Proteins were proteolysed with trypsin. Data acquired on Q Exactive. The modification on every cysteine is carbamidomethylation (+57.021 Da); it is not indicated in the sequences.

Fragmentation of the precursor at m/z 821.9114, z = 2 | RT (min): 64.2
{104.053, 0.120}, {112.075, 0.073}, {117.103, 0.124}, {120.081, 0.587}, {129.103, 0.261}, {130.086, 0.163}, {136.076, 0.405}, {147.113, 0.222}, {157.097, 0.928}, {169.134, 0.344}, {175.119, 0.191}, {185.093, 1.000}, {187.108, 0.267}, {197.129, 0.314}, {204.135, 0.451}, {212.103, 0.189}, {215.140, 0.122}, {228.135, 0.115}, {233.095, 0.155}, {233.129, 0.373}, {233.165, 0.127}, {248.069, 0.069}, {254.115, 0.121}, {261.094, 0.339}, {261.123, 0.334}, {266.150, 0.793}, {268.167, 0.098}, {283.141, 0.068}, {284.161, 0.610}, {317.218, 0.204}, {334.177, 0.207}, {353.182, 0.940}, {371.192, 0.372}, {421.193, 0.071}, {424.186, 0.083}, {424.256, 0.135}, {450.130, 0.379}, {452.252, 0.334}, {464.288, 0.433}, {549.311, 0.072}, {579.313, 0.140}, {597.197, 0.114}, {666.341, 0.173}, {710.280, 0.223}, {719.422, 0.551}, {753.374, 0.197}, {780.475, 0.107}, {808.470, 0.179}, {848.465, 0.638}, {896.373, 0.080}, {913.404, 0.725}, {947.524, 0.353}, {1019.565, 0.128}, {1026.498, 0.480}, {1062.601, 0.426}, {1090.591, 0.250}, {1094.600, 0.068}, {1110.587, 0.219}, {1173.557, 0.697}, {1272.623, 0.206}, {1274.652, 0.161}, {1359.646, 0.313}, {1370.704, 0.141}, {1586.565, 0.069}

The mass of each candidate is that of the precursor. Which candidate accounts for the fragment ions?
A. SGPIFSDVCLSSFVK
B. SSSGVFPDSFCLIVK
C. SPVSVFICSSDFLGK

Answer: C
Counting the matched b and y ions gives 1 for A, 1 for B and 15 for C.

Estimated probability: 0.99
Peak identities: 147.11 y1; 204.14 y2; 317.22 y3; 464.29 y4; 579.31 y5; 666.34 y6; 753.37 y7; 913.40 y8; 1026.50 y9; 1173.56 y10; 1272.62 y11; 1359.65 y12; 185.09 b2; 284.16 b3; 371.19 b4; 129.10 y1-H2O; 130.09 y1-NH3; 187.11 y2-NH3; 896.37 y8-NH3; 266.15 b3-H2O; 353.18 b4-H2O; 452.25 b5-H2O; 157.10 a2; 169.13 internal-PV-CO; 197.13 internal-PV; 248.07 internal-CS; 334.18 internal-SVF; 421.19 internal-FIC; 450.13 internal-CSSD; 120.08 imm(F)
Further peaks fit a co-eluting peptide: VQDVRPIPNAPYYVEGIFNLR [z=3] - 175.12 y1; 228.14 b2; 549.31 y4; 719.42 y6; 808.47 b7; 848.47 y7; 947.52 y8; 1019.57 b9; 1110.59 y9; 1370.70 y11